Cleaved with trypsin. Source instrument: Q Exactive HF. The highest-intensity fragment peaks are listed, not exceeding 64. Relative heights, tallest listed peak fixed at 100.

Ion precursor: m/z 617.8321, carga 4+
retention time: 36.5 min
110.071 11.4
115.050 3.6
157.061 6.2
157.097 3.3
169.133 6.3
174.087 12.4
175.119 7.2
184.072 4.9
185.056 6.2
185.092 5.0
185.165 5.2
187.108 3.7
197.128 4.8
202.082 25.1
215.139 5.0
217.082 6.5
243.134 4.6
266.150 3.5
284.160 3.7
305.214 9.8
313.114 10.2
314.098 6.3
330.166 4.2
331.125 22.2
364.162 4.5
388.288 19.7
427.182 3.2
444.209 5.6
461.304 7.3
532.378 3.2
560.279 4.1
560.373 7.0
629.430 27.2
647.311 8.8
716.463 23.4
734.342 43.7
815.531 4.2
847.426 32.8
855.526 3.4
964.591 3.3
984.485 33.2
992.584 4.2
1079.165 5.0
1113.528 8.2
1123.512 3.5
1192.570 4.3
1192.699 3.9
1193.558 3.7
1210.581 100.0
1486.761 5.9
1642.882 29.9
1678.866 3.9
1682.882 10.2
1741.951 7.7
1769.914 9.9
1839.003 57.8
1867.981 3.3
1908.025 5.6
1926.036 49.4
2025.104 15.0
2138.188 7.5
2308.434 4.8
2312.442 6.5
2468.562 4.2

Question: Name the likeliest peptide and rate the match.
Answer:
#1 NSELVSPVK[+304.2071]PEHLSSGQAER (prob. 0.99)

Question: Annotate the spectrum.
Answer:
mz,ion
110.071,Imm-H
157.097,internal SP-28
169.133,internal PV-28
174.087,a2
175.119,y1
184.072,b2-18
185.056,b2-17
185.092,internal SP
187.108,internal VS
197.128,internal PV
202.082,b2
215.139,internal EL-28
217.082,internal SE
243.134,internal EL
266.150,internal VSP-18
284.160,internal VSP
305.214,whole tag
313.114,b3-18
314.098,b3-17
330.166,internal SEL
331.125,b3
364.162,internal PEH
427.182,b4-17
444.209,b4
532.378,internal VK[+304.2071]
560.279,y5
629.430,internal PVK[+304.2071]
647.311,y6
716.463,internal SPVK[+304.2071]
734.342,y7
847.426,y8
855.526,internal PVK[+304.2071]PE
984.485,y9
992.584,internal PVK[+304.2071]PEH
1113.528,y10
1192.570,y11-18
1193.558,y11-17
1210.581,y11
1642.882,y12
1741.951,y13
1839.003,y14
1908.025,y15-18
1926.036,y15
2025.104,y16
2138.188,y17

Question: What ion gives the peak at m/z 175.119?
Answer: m/z 175.119 = y1; the last residue (R), charge 1+.

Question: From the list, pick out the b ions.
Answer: b2, b3 and b4.

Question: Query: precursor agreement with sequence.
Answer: Error in ppm: +0.1 (calculated m/z 617.8321).

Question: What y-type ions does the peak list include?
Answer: y1, y5, y6, y7, y8, y9, y10, y11, y12, y13, y14, y15, y16 and y17.